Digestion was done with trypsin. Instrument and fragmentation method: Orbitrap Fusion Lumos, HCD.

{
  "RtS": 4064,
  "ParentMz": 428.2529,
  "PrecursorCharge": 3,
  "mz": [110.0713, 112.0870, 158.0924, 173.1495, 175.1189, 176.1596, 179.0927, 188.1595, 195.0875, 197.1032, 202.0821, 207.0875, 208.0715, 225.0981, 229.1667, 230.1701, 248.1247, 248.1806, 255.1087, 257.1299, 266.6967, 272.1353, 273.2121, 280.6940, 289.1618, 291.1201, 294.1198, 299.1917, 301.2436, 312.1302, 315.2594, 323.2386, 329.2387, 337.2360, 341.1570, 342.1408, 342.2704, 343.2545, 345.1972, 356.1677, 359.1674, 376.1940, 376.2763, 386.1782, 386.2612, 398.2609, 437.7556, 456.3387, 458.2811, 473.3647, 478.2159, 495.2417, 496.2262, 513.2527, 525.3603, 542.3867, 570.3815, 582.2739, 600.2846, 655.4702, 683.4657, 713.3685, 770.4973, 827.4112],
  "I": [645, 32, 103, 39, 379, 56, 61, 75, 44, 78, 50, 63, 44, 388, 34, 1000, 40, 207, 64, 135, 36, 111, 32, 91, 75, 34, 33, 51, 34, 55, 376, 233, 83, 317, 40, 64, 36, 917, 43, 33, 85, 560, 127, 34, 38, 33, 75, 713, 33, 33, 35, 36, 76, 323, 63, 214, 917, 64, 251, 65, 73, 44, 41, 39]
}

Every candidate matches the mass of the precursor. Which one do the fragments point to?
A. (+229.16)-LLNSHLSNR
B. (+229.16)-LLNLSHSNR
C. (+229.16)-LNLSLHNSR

Choice B ((+229.16)-LLNLSHSNR).

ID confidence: confident
Annotation:
175.12	y1+
289.16	y2+
376.19	y3+
513.25	y4+
257.13	y4++
600.28	y5+
713.37	y6+
827.41	y7+
343.25	b1+
456.34	b2+
570.38	b3+
683.47	b4+
770.50	b5+
158.09	y1-NH3+
272.14	y2-NH3+
359.17	y3-NH3+
495.24	y4-H2O+
496.23	y4-NH3+
248.12	y4-H2O++
582.27	y5-H2O+
315.26	a1+
542.39	a3+
655.47	a4+
197.10	SH-CO internal
202.08	SN internal
207.09	SH-H2O internal
225.10	SH internal
294.12	SHS-H2O internal
312.13	SHS internal
110.07	immonium H
112.09	immonium R-NH3
230.17	whole tag